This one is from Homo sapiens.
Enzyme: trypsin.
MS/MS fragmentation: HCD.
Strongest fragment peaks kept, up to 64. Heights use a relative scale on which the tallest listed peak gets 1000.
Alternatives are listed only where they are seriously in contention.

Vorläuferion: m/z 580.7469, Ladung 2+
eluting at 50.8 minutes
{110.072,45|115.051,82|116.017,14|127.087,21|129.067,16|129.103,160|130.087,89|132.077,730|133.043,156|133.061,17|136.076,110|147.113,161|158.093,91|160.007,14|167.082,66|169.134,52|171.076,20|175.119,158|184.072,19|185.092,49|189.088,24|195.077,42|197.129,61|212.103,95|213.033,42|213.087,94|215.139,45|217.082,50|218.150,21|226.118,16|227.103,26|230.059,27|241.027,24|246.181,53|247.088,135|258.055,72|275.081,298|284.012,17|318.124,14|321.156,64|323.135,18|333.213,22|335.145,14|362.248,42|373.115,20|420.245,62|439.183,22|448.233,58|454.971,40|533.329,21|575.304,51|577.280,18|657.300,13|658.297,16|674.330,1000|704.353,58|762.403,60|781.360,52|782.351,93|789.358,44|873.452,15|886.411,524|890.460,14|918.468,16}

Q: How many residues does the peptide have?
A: The peptide is 9 residues long.

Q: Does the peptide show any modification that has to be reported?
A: Yes. Modification(s): carbamidomethylation on C2 and carbamidomethylation on C8.

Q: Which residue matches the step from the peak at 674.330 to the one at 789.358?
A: With a residue mass of 115.027, aspartate (D) matches the gap of 115.028.

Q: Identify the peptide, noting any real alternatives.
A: NC[Carbamidomethyl]PDPELC[Carbamidomethyl]R
Estimated confidence: very high
Also possible: nothing close

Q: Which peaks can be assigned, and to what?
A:
- 175.119: y1 +R
- 448.233: y3 +LC[Carbamidomethyl]
- 577.280: y4 +E
- 674.330: y5 +P
- 789.358: y6 +D
- 886.411: y7 +P
- 275.081: b2 +NC[Carbamidomethyl]
- 158.093: y1-NH3
- 318.124: y2-NH3
- 657.300: y5-NH3
- 258.055: b2-NH3
- 247.088: a2
- 185.092: PD-CO internal
- 213.087: PD internal
- 227.103: PE internal
- 439.183: PDPE internal
- 133.043: C(cam) immonium

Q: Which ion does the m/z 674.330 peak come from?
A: For m/z 674.330, the assignment is y5: the last 5 residues (PELCR), charge 1+.

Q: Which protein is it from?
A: Zinc finger protein 174 (ZNF174, Q15697), residues 38 to 46.

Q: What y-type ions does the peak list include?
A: y1, y3, y4, y5, y6 and y7.